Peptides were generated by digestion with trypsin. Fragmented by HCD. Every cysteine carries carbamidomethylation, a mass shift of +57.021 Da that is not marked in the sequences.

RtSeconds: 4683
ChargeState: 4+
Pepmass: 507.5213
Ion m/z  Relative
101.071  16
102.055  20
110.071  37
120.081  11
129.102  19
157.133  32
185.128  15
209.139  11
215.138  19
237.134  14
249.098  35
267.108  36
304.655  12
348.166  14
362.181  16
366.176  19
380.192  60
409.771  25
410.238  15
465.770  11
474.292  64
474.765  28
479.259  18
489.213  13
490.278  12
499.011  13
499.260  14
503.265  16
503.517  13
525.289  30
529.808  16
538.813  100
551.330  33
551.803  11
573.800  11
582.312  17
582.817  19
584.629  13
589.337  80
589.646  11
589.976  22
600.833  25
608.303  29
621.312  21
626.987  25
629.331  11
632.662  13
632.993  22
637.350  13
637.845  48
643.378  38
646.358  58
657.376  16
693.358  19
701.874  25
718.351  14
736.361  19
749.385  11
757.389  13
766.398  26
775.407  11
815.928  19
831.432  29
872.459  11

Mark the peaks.
409.771 is y6^2 | 474.292 is y7^2 | 538.813 is y8^2 | 589.337 is y9^2 | 646.358 is y10^2 | 380.192 is b3 | 479.259 is b4 | 608.303 is b5 | 304.655 is b5^2 | 736.361 is b6 | 129.102 is y1-18 | 529.808 is y8-18^2 | 637.350 is y10-18^2 | 637.845 is y10-17^2 | 701.874 is y11-17^2 | 766.398 is y12-17^2 | 815.928 is y13-17^2 | 362.181 is b3-18 | 718.351 is b6-18 | 215.138 is a2 | 503.265 is p-17^4 | 209.139 is int(HV-28) | 237.134 is int(HV) | 249.098 is int(EH-18) | 267.108 is int(EH) | 348.166 is int(EHV-18) | 366.176 is int(EHV) | 101.071 is imm(Q) | 102.055 is imm(E) | 110.071 is imm(H) | 120.081 is imm(F) | 503.517 is p-17^4 isotope

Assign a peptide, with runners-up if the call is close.
1) IEHVEQNTEEFLRVRK: near certain